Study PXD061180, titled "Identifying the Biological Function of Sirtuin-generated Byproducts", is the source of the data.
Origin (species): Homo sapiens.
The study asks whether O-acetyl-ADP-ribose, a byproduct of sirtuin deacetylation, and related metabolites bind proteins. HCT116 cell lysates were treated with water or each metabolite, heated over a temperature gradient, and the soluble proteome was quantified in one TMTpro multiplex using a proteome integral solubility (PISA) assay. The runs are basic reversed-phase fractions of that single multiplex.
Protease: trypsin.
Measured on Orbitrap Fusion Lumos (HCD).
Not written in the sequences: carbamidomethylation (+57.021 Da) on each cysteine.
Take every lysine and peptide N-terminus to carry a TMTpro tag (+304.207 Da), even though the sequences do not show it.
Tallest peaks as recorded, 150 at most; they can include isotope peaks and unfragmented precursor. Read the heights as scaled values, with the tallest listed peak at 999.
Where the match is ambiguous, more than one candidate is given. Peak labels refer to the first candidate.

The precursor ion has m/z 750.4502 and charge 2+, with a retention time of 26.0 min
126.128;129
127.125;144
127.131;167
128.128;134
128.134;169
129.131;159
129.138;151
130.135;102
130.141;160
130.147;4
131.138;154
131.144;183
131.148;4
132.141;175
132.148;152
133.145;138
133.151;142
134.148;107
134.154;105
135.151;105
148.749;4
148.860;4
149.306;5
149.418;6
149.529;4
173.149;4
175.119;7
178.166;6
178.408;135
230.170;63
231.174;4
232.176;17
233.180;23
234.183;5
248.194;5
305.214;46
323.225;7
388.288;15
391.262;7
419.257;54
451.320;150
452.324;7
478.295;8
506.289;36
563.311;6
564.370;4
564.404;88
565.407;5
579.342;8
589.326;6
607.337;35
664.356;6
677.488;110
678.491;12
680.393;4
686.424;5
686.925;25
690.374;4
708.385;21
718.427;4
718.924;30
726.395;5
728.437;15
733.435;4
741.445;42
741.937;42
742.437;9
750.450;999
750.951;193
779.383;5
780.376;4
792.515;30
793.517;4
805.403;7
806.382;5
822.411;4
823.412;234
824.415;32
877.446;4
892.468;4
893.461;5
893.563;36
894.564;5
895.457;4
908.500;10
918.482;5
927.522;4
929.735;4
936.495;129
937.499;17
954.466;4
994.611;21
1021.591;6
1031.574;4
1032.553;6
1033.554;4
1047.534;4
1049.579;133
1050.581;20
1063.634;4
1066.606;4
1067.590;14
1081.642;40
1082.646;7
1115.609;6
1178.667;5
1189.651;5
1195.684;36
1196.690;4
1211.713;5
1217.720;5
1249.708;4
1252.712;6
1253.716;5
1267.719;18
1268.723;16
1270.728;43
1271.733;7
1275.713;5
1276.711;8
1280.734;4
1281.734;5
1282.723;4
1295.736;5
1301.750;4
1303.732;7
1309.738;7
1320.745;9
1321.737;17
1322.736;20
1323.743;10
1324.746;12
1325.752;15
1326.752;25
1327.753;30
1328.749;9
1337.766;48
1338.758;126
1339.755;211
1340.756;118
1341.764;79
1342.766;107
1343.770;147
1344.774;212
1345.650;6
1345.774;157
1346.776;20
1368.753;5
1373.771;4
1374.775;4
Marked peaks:
- tag reporter, 126.128
- tag reporter, 127.125
- tag reporter, 127.131
- tag reporter, 128.128
- tag reporter, 128.134
- tag reporter, 129.131
- tag reporter, 129.138
- tag reporter, 130.135
- tag reporter, 130.141
- tag reporter, 130.147
- tag reporter, 131.138
- tag reporter, 131.144
- tag reporter, 131.148
- tag reporter, 132.141
- tag reporter, 132.148
- tag reporter, 133.145
- tag reporter, 133.151
- tag reporter, 134.148
- tag reporter, 134.154
- tag reporter, 135.151
- cleaved tag, 305.214
- a1, 391.262
- b1, 419.257
- y1, 451.320
- y1 isotope, 452.324
- a2, 478.295
- b2, 506.289
- y2, 564.404
- y2 isotope, 565.407
- a3, 579.342
- b3-H2O, 589.326
- b3, 607.337
- y3, 677.488
- y3 isotope, 678.491
- a4, 680.393
- b4-H2O, 690.374
- b4, 708.385
- precursor-H2O++, 741.445
- precursor-NH3++, 741.937
- precursor-NH3++ isotope, 742.437
- precursor++, 750.450
- precursor++ isotope, 750.951
- y4, 792.515
- y4 isotope, 793.517
- b5-H2O, 805.403
- b5-NH3, 806.382
- b5, 823.412
- b5 isotope, 824.415
- y5, 893.563
- y5 isotope, 894.564
- a6, 908.500
- b6-H2O, 918.482
- b6, 936.495
- b6 isotope, 937.499
- y6, 994.611
- a7, 1021.591
- b7-H2O, 1031.574
- b7-NH3, 1032.553
- b7-NH3 isotope, 1033.554
- b7, 1049.579
- b7 isotope, 1050.581
- y7-H2O, 1063.634
- y7, 1081.642
- y7 isotope, 1082.646
Candidate: NSTTDILK
Estimated probability: 99%
Modifications: only the fixed ones
Chemical formula: C53[13C]14H116N12[15N]4O21
Calculated mass: 1498.8852 Da
Error: +0.4 ppm
Intensity explained: 71%
Cleavages seen: 7 of 7
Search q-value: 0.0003
Organism: Homo sapiens
Order not fixed by the main ion series: none